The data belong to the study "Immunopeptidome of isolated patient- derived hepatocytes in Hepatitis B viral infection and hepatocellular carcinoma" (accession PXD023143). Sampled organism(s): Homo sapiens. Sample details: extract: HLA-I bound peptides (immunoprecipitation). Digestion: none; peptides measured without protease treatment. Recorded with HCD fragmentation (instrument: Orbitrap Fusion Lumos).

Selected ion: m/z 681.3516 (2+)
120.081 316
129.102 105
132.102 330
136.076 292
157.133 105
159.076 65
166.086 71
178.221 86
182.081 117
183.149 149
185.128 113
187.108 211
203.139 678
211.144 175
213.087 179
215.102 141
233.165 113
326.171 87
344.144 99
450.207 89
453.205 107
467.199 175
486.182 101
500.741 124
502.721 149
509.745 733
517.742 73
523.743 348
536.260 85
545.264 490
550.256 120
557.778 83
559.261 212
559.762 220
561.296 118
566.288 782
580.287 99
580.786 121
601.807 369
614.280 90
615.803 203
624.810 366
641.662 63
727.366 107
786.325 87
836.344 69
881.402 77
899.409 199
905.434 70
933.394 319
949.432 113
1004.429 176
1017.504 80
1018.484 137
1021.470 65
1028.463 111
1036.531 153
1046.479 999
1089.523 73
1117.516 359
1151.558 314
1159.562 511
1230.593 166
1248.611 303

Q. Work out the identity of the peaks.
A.
- 132.10: y1
- 203.14: y2
- 1036.53: y10
- 1151.56: y11
- 1248.61: y12
- 624.81: y12(2+)
- 211.14: b2
- 326.17: b3
- 727.37: b7
- 899.41: b9
- 450.21: b9(2+)
- 1046.48: b10
- 523.74: b10(2+)
- 1159.56: b11
- 580.29: b11(2+)
- 1230.59: b12
- 615.80: b12(2+)
- 185.13: y2-H2O
- 881.40: b9-H2O
- 1028.46: b10-H2O
- 183.15: a2
- 1018.48: a10
- 213.09: internal PD
- 486.18: internal PDGSE
- 614.28: internal PDGSEK
- 120.08: imm(F)
- 580.79: b11(2+) isotope

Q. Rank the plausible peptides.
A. IPDGSEKGDFIAL
Assignment confidence: 0.99
Lower-ranked matches: -

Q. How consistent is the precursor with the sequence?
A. The m/z calculates to 681.3510, so the error is +0.9 ppm.

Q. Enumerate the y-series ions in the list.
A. y1, y2, y10, y11 and y12.